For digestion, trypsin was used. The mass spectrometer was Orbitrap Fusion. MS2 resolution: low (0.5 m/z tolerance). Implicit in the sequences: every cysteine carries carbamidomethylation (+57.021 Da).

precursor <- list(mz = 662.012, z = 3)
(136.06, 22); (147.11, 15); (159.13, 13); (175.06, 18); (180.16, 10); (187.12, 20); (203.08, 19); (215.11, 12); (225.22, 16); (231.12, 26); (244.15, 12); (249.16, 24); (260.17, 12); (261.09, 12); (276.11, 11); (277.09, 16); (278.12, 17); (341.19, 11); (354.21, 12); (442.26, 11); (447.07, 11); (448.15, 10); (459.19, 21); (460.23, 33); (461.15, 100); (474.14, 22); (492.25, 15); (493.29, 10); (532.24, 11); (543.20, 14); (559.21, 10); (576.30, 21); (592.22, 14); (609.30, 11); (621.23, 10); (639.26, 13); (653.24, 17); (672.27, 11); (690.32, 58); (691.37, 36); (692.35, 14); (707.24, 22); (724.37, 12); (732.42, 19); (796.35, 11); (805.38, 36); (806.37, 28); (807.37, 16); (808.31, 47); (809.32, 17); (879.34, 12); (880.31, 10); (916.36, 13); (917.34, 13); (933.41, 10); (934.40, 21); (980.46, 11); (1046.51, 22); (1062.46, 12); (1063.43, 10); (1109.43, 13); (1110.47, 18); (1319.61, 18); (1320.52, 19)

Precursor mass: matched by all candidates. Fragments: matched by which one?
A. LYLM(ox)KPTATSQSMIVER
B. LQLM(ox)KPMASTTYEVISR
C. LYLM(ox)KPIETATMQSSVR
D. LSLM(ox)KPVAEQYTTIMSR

The answer is C. b and y ions matched: 5 for A, 5 for B, 13 for C and 6 for D.

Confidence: near certain, 99%
Ions assigned: 690.32 y6-NH3, 808.31 y7, 249.16 a2, 707.24 y6, 136.06 imm. Y, 576.30 y5, 1319.61 y12, 175.06 y1, 809.32 y7 isotope, 277.09 b2, 639.26 b11 2+, 1109.43 y10, 879.34 y8, 354.21 y6 2+, 724.37 y13 2+, 980.46 y9, 448.15 y4, 559.21 y5-NH3